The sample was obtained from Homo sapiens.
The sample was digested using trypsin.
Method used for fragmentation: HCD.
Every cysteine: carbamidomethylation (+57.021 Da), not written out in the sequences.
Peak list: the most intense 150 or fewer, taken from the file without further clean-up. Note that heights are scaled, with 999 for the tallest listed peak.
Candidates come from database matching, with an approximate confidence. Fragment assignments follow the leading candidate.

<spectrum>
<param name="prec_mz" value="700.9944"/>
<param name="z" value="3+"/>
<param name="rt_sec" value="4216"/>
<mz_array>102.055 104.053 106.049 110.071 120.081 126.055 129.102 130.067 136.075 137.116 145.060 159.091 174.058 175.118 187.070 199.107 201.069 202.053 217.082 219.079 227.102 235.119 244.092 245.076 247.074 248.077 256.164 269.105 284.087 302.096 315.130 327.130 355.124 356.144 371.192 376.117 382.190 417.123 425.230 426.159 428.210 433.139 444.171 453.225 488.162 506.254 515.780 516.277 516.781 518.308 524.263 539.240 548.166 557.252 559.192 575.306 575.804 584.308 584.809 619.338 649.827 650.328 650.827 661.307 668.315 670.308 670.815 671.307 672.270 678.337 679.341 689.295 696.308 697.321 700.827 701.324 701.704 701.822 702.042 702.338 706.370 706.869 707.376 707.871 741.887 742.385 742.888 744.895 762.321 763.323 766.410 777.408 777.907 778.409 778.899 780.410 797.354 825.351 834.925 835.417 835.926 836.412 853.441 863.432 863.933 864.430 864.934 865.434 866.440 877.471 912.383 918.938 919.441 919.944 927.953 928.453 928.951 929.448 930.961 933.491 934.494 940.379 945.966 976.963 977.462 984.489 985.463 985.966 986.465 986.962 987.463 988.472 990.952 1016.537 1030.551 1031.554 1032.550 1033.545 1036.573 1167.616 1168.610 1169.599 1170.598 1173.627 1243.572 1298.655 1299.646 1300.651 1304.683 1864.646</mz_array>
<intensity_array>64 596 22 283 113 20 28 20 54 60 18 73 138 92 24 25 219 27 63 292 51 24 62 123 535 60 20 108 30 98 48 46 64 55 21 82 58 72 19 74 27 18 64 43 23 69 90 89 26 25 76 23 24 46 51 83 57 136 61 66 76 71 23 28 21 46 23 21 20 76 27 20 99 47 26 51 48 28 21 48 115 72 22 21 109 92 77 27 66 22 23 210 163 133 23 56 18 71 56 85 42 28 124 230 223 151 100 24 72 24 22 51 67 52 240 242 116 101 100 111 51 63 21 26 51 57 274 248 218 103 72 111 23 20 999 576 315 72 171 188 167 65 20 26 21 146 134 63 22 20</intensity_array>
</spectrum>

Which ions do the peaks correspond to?
  102.055 imm. E
  104.053 imm. M
  110.071 imm. H
  175.118 y(1)
  187.070 int. EG
  217.082 int. DE-CO
  219.079 a(2)
  235.119 int. HP
  244.092 int. GDA
  245.076 int. DE
  247.074 b(2)
  248.077 b(2) M+1
  256.164 int. AAI
  269.105 int. MH
  284.087 int. DEG-H2O
  302.096 int. DEG
  315.130 int. GDAA
  371.192 int. DAAI
  376.117 b(3)
  382.190 int. IMH
  417.123 int. DEGD
  433.139 b(4)
  453.225 int. AIMH
  515.780 y(9) 2+
  516.277 y(9) 2+ M+1
  516.781 y(9) 2+ M+2
  518.308 y(4)
  548.166 b(5)
  584.308 y(10) 2+
  584.809 y(10) 2+ M+1
  649.827 y(11) 2+
  650.328 y(11) 2+ M+1
  650.827 y(11) 2+ M+2
  661.307 y(5)-NH3
  678.337 y(5)
  679.341 y(5) M+1
  706.370 y(12) 2+
  706.869 y(12) 2+ M+1
  707.376 y(12) 2+ M+2
  707.871 y(12) 2+ M+3
  741.887 y(13) 2+
  742.385 y(13) 2+ M+1
  742.888 y(13) 2+ M+2
  777.408 y(6)
  778.409 y(6) M+1
  834.925 y(15) 2+
  863.432 y(16) 2+
  863.933 y(16) 2+ M+1
  864.430 y(16) 2+ M+2
  864.934 y(16) 2+ M+3
  918.938 y(17)-H2O 2+
  919.441 y(17)-NH3 2+
  919.944 y(17)-NH3 2+ M+1
  927.953 y(17) 2+
  928.453 y(17) 2+ M+1
  928.951 y(17) 2+ M+2
  929.448 y(17) 2+ M+3
  933.491 y(8)
  934.494 y(8) M+1
  976.963 y(18)-NH3 2+
  977.462 y(18)-NH3 2+ M+1
  985.463 y(18) 2+
  985.966 y(18) 2+ M+1
  986.465 y(18) 2+ M+2
  986.962 y(18) 2+ M+3
  1030.551 y(9)
  1031.554 y(9) M+1
  1032.550 y(9) M+2
  1033.545 y(9) M+3
  1167.616 y(10)
  1168.610 y(10) M+1
  1298.655 y(11)

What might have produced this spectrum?
* MDEGDAAIMHPGVVCIMVR	99%

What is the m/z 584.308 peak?
At m/z 584.308 the ion is y(10) 2+, which denotes the last 10 residues (HPGVVCIMVR), charge 2+.

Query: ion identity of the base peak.
The peak at m/z 1030.551 is assigned to y(9), which represents the last 9 residues (PGVVCIMVR), charge 1+.

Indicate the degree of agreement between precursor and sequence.
A theoretical m/z of 700.9948 puts the error at -0.5 ppm.